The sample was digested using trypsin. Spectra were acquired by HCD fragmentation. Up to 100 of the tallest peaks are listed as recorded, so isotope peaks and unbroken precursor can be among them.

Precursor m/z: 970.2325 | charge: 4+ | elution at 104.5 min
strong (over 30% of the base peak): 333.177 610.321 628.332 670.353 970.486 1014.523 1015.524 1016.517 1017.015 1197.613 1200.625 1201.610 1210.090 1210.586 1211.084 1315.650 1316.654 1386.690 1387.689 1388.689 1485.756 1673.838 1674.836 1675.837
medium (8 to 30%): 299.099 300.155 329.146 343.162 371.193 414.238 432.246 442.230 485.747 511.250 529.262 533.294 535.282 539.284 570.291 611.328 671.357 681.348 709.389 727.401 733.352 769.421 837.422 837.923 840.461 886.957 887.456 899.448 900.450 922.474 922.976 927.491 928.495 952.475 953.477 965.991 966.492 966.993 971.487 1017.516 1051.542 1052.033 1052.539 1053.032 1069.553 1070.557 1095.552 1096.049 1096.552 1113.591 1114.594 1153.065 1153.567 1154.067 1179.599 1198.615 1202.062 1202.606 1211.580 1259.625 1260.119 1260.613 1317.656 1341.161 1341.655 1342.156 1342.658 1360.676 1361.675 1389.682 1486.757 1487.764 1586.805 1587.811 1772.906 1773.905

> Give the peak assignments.
333.177 y3
432.246 y4
533.294 y5
670.353 y6
769.421 y7
840.461 y8
927.491 y9
1014.523 y10
1113.591 y11
1200.625 y12
1315.650 y13
1386.690 y14
1485.756 y15
1586.805 y16
1673.838 y17
837.422 y17 2+
1772.906 y18
886.957 y18 2+
922.474 y19 2+
965.991 y20 2+
1016.517 y21 2+
1095.552 y23 2+
1153.065 y24 2+
1210.090 y25 2+
1259.625 y26 2+
1341.161 y27 2+
300.155 b3
371.193 b4
442.230 b5
529.262 b6
628.332 b7
727.401 b8
899.448 b10
1069.553 b12
1197.613 b13
1360.676 b14
414.238 y4-H2O
511.250 b6-H2O
610.321 b7-H2O
709.389 b8-H2O
952.475 b11-H2O
1051.542 b12-H2O
1179.599 b13-H2O
329.146 VND internal
343.162 VGDA internal
611.328 b7-H2O iso1
671.357 y6 iso1
837.923 y17 2+ iso1
887.456 y18 2+ iso1
900.450 b10 iso1
922.976 y19 2+ iso1
928.495 y9 iso1
953.477 b11-H2O iso1
966.492 y20 2+ iso1
966.993 y20 2+ iso2
1015.524 y10 iso1
1017.015 y21 2+ iso1
1017.516 y21 2+ iso2
1070.557 b12 iso1
1096.049 y23 2+ iso1
1096.552 y23 2+ iso2
1114.594 y11 iso1
1153.567 y24 2+ iso1
1154.067 y24 2+ iso2
1198.615 b13 iso1
1210.586 y25 2+ iso1
1211.084 y25 2+ iso2
1211.580 y25 2+ iso3
1260.119 y26 2+ iso1
1260.613 y26 2+ iso2
1316.654 y13 iso1
1317.656 y13 iso2
1341.655 y27 2+ iso1
1342.156 y27 2+ iso2
1342.658 y27 2+ iso3
1361.675 b14 iso1
1387.689 y14 iso1
1388.689 y14 iso2
1389.682 y14 iso3
1486.757 y15 iso1
1487.764 y15 iso2
1587.811 y16 iso1
1674.836 y17 iso1
1675.837 y17 iso2
1773.905 y18 iso1

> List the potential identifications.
{"LEGAASVVGDAVQYVNDSATSAVSTVADSVSSAVHTVGEK": "99%"}